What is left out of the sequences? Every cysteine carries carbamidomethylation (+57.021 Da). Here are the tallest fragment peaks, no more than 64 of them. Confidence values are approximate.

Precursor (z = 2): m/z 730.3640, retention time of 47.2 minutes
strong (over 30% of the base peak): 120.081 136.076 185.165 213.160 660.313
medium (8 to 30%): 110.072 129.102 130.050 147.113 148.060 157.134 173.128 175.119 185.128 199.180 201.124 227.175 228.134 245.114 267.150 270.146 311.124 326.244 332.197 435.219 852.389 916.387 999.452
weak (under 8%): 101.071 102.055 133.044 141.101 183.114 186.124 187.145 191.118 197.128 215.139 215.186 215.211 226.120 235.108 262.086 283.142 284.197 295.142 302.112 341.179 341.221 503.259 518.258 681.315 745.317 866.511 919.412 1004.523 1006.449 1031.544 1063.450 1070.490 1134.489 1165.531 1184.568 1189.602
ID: IVLAFGNYM(+15.99)NSSK (99%)
Monoisotopic mass: 1458.7177 Da | Precursor error: -2.9 ppm | Cleavages seen: 7 of 12 | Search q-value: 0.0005 | Cleavage: one end was not made by the enzyme | Order not fixed by the main ion series: I1-V2, G6-N7, Y8-M9, N10-S12
Ion assignments: {"120.081": "Imm-F", "136.076": "Imm-Y", "213.160": "b2+", "185.165": "a2+", "852.389": "y8-CH4SO+", "999.452": "y9-CH4SO+", "185.128": "int(LA)", "129.102": "y1-H2O+", "157.134": "int(LA-CO)", "326.244": "b3+", "147.113": "y1+", "916.387": "y8+", "435.219": "y4+", "332.197": "int(LAF)", "284.197": "int(VLA)", "1070.490": "y10-CH4SO+", "1063.450": "y9+", "1134.489": "y10+", "745.317": "y6+", "262.086": "int(M(+15.99)N)", "518.258": "y5-CH4SO+"}

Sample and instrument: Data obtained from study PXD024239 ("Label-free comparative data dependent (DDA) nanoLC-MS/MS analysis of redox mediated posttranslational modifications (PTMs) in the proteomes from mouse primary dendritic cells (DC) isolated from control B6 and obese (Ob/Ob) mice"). Species sampled: Mus musculus. The digestion used trypsin. The data come from Q Exactive HF.